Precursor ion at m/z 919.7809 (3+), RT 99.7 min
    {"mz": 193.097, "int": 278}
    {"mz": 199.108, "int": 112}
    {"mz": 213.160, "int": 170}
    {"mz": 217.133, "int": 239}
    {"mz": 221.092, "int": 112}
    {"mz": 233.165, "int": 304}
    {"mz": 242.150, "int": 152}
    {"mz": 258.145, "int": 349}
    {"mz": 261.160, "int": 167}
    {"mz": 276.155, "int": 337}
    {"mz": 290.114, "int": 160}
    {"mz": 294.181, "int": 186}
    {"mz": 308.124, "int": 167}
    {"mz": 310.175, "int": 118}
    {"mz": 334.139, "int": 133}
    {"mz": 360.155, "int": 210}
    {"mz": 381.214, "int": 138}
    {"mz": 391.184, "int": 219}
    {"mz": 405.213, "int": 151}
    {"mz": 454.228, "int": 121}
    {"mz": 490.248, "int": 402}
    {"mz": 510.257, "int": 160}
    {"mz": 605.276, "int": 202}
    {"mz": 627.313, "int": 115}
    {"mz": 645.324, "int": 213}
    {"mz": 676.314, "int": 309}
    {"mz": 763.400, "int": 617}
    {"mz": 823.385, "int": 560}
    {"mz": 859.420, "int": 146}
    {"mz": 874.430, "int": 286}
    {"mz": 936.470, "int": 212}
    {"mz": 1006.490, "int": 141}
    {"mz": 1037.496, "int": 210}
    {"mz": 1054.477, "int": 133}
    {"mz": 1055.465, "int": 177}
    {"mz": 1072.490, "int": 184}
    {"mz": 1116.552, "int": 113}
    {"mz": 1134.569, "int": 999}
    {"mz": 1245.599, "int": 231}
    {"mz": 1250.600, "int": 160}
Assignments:
  1134.57 y10
  823.39 y7
  490.25 y4
  258.15 y2-18
  276.16 y2
  676.31 y6
  233.17 FI-28 internal
  193.10 GY-28 internal
  1245.60 y11-17
  391.18 y3
  645.32 PTIFAD internal
  936.47 y8
  605.28 y5
  1072.49 b12
  1055.47 b12-17
  213.16 b2
  261.16 FI internal
  510.26 y9-18^2
  242.15 IQ internal
  334.14 FAD internal
  1054.48 b12-18
  1116.55 y10-18
  221.09 GY internal
  199.11 PT internal
Likeliest peptide: LVAGGEADNSTGYFIQPTIFADVDEK
Match confidence: high, 90%
Mods: none
Calculated monoisotopic mass: 2756.3181 Da
Precursor mass error: +1.0 ppm
Share of listed intensity explained: 66%
Precursor neutral mass: 2756.321 Da
Residues the ladder does not order: L1-V2, A3-G12, Y13-Q16, P17-T18, E25-K26

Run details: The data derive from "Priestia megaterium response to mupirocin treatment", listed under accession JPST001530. Sample origin: Priestia megaterium NBRC 15308 = ATCC 14581. Experimental condition: strain: NBRC 15308 (ATCC 14581). Enzyme: trypsin. Data acquired on Q Exactive.